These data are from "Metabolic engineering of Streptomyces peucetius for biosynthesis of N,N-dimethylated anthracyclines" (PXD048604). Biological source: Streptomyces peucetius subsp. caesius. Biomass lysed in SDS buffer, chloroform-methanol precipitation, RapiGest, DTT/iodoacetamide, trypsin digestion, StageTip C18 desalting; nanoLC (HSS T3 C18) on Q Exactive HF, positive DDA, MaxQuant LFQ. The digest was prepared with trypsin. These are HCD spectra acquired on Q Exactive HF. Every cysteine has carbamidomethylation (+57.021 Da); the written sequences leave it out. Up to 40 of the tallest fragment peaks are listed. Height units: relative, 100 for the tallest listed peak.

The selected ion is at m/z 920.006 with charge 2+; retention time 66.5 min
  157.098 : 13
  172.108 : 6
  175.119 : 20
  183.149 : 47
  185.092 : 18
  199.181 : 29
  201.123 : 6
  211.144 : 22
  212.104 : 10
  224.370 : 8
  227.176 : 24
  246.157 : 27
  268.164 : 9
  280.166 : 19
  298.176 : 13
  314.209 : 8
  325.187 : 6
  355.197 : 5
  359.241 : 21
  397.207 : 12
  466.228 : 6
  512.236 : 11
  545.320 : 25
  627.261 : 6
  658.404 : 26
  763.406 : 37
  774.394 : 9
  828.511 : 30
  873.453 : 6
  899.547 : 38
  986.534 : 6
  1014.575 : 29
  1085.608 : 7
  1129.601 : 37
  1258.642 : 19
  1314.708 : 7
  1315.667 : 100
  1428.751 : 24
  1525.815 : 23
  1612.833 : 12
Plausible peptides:
* LLSPLGEDDAGILWLAR (99%)
PTMs: none
Chemical formula: C84H135N21O25
Monoisotopic mass: 1837.9938 Da
Cleavages seen: 14 of 16
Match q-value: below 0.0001
Residues whose order the peaks leave open: G11-I12
Peak annotations: 157.098 [internal SP-CO], 175.119 [y1], 183.149 [internal PL-CO], 185.092 [internal SP], 199.181 [a2], 201.123 [internal LS], 211.144 [internal PL], 227.176 [b2], 246.157 [y2], 268.164 [internal PLG], 280.166 [internal LSP-H2O], 298.176 [internal LSP], 314.209 [b3], 355.197 [internal SPLG], 359.241 [y3], 397.207 [internal PLGE], 512.236 [internal PLGED], 545.320 [y4], 627.261 [internal PLGEDD], 658.404 [y5], 763.406 [y14++], 828.511 [y7], 899.547 [y8], 1014.575 [y9], 1129.601 [y10], 1258.642 [y11], 1315.667 [y12], 1428.751 [y13], 1525.815 [y14], 1612.833 [y15]